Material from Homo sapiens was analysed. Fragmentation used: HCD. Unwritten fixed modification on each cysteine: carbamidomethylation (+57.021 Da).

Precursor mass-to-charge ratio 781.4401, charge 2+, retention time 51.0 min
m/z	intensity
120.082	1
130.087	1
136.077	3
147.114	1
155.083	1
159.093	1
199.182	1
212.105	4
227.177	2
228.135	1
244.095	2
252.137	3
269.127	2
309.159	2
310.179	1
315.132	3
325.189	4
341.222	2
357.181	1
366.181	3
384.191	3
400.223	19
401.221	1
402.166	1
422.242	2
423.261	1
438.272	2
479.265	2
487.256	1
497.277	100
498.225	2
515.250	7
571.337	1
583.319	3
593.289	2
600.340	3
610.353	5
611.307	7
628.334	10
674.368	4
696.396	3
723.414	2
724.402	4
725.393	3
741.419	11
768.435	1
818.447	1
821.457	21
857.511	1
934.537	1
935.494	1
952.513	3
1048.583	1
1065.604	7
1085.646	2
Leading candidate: ILSAENIPNLPPGGGL
Reliability: near certain
Modifications: none | Error: +9.3 ppm | Share of listed intensity explained: 82% | Source protein: Protein phosphatase 1B (PPM1B, O75688) | Location: 341-356 | Measured neutral mass: 1560.866 Da
Fragment assignments:
PG internal 155.083
a2 199.182
PN internal 212.105
b2 227.177
y3-18 228.135
EN internal 244.095
PPG internal 252.137
PGGG internal 269.127
PPGG internal 309.159
AEN internal 315.132
NIP internal 325.189
ENI internal 357.181
PPGGG internal 366.181
y5 400.223
SAEN internal 402.166
PNLP internal 422.242
IPNL internal 438.272
y6 497.277
a6 600.340
y7 610.353
b6-17 611.307
b6 628.334
b7-18 723.414
y8 724.402
b7 741.419
y9 821.457
y10 934.537
b9-17 935.494
b9 952.513
y11 1048.583
b10 1065.604